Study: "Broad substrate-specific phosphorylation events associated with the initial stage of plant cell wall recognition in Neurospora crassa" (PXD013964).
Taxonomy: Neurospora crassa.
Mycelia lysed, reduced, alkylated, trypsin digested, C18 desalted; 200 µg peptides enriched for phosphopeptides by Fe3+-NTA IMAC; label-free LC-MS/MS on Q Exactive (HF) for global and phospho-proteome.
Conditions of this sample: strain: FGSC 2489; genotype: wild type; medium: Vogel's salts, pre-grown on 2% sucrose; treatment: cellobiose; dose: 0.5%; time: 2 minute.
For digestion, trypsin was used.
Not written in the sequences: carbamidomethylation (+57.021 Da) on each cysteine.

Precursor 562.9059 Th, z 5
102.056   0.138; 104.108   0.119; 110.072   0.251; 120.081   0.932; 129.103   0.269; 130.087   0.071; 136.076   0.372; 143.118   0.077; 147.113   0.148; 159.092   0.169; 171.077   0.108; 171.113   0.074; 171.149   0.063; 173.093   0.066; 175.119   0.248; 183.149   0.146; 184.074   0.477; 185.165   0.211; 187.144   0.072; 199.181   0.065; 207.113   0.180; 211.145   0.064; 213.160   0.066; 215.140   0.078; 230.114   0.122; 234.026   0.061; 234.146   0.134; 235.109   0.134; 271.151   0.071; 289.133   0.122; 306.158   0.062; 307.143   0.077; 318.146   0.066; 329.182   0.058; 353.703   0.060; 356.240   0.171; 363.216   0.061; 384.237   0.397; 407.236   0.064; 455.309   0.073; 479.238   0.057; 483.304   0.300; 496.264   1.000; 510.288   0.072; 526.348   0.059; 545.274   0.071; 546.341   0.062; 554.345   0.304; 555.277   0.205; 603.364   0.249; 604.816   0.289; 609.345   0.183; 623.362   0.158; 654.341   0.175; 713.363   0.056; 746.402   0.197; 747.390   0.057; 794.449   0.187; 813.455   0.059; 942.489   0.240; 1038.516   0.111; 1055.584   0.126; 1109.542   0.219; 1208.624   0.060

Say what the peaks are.
y1 = 175.119; y4 = 496.264; y5 = 609.345; y6 = 746.402; y8 = 1038.516; y9 = 1109.542; y9²⁺ = 555.277; y10 = 1208.624; y10²⁺ = 604.816; y11²⁺ = 654.341; b2 = 271.151; b3 = 384.237; b4 = 483.304; b5 = 554.345; b8 = 813.455; b8²⁺ = 407.236; b9 = 942.489; b10 = 1055.584; y4-NH3 = 479.238; b6-H2O = 623.362; a3 = 356.240; a4 = 455.309; a5 = 526.348; VA-CO internal = 143.118; VA internal = 171.113; TA internal = 173.093; IP-CO internal = 183.149; LV-CO internal = 185.165; LT-CO internal = 187.144; SF-CO internal = 207.113; IP internal = 211.145; LV internal = 213.160; LT internal = 215.140; SF internal = 235.109; Imm-E = 102.056; Imm-H = 110.072; Imm-F = 120.081; Imm-Y = 136.076

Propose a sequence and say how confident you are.
RNLVASTAELLTSFVVAYEHIPSHR (0.99)

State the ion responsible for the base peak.
m/z 496.264 corresponds to y4, i.e. the last 4 residues (PSHR), charge 1+.

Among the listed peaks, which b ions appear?
b2, b3, b4, b5, b8, b9 and b10.

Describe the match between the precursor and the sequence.
Theory gives m/z 562.9048; the error is then +2.0 ppm.